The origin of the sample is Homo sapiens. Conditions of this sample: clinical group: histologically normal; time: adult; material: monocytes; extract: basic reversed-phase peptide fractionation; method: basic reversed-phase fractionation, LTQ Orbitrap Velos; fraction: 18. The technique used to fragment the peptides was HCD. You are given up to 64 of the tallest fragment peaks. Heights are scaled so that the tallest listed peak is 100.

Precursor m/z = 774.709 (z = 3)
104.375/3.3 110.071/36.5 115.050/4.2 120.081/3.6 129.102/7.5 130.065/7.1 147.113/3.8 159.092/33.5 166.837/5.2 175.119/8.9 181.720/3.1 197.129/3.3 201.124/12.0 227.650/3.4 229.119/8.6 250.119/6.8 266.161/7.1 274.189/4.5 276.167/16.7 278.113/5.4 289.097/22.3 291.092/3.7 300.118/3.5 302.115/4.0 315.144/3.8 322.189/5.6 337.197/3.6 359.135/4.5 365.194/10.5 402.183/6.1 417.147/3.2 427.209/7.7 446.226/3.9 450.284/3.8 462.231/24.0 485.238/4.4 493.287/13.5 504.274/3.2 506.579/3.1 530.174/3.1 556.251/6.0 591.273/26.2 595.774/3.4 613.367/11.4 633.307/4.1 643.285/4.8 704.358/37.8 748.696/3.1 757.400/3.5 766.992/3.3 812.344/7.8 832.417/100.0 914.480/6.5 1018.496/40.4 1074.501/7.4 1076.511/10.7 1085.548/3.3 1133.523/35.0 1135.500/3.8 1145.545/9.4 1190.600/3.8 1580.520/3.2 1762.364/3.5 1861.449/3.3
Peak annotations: 175.119 y1+ +R, 276.167 y2+ +T, 462.231 y4+ +GE, 591.273 y5+ +E, 704.358 y6+ +L, 832.417 y8+ +GA, 1018.496 y9+ +W, 1133.523 y10+ +D, 115.050 b1+ +[Carbamyl]-A, 365.194 b3+ +LH, 493.287 b4+ +K, 1076.511 b9+, 1074.501 b19++, 337.197 a3+, 201.124 int. DI-CO, 229.119 int. DI, 266.161 int. HK, 302.115 int. DW, 315.144 int. WGA, 359.135 int. DWG, 110.071 imm(H), 159.092 imm(W)
Putative IDs: {"[Carbamyl]-ALHKPENQDIDWGALEGETR": 0.99}
Elemental formula: C99H152N30O35 | Calculated monoisotopic mass: 2321.1036 Da | Matched intensity: 68% | Bonds covered: 12 of 19